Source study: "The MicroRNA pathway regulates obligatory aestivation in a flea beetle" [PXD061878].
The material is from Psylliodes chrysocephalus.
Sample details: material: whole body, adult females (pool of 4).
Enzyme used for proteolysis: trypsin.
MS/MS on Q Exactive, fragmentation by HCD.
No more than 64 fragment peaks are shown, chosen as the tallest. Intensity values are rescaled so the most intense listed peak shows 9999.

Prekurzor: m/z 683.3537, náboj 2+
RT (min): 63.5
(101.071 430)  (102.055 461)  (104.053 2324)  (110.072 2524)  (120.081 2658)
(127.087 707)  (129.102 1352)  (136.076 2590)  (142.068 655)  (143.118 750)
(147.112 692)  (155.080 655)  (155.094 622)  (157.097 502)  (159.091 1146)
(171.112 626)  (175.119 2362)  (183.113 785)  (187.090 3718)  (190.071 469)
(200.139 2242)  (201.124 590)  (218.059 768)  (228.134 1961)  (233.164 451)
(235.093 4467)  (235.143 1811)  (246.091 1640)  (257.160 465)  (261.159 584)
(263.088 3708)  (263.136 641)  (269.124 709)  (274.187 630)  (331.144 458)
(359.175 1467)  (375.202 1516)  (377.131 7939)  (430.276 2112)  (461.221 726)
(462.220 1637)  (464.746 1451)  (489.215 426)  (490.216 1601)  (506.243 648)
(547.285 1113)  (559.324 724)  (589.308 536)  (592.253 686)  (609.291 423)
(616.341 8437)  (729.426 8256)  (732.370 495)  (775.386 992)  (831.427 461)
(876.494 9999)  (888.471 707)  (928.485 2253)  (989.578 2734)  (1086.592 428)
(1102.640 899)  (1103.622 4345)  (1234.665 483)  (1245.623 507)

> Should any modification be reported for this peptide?
No.

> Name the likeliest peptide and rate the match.
MMNLFLGEGVVR [99%]

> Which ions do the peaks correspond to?
102.055  Imm-E
104.053  Imm-M
120.081  Imm-F
129.102  internal GV-CO
143.118  internal LG-CO
157.097  internal GV
171.112  internal LG
175.119  y1
200.139  internal NL-CO
228.134  internal NL
233.164  internal LF-CO
235.093  a2
246.091  internal MN
257.160  y2-NH3
261.159  internal LF
263.088  b2
274.187  y2
359.175  internal MNL
375.202  internal NLF
377.131  b3
430.276  y4
462.220  a4
490.216  b4
506.243  internal MNLF
559.324  y5
616.341  y6
729.426  y7
876.494  y8
989.578  y9
1086.592  y10-NH3
1103.622  y10
1234.665  y11

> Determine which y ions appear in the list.
y1, y2, y4, y5, y6, y7, y8, y9, y10 and y11.

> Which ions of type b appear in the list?
b2, b3 and b4.

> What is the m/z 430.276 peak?
What appears at m/z 430.276 is y4, namely the last 4 residues (GVVR), charge 1+.

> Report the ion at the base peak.
The identity of the m/z 876.494 peak is y8: the last 8 residues (FLGEGVVR), charge 1+.